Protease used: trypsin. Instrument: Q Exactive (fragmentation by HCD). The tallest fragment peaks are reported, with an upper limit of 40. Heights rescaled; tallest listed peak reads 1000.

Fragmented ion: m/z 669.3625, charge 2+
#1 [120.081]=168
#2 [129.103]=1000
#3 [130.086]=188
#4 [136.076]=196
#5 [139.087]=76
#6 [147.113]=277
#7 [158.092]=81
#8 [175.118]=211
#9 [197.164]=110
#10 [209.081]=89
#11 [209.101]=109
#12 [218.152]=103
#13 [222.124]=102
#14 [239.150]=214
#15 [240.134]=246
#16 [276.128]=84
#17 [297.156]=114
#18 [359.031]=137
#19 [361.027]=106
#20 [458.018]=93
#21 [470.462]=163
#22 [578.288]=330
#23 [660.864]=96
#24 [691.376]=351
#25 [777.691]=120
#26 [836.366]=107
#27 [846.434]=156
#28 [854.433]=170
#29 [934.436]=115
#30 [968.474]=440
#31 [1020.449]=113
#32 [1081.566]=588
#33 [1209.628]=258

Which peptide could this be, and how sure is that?
KQLNYLGTTSGR, probability 99%

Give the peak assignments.
immonium Y (136.076), y1-NH3 (158.092), y1 (175.118), b2-H2O (239.150), b2-NH3 (240.134), y6 (578.288), y7 (691.376), y8 (854.433), y9 (968.474), y10 (1081.566), y11 (1209.628)

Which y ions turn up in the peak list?
y1, y6, y7, y8, y9, y10 and y11.

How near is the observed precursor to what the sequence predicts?
Expected m/z 669.3622; deviation +0.4 ppm.

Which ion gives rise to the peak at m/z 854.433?
m/z 854.433 = y8; the last 8 residues (YLGTTSGR), charge 1+.

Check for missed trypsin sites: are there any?
1 (after K1).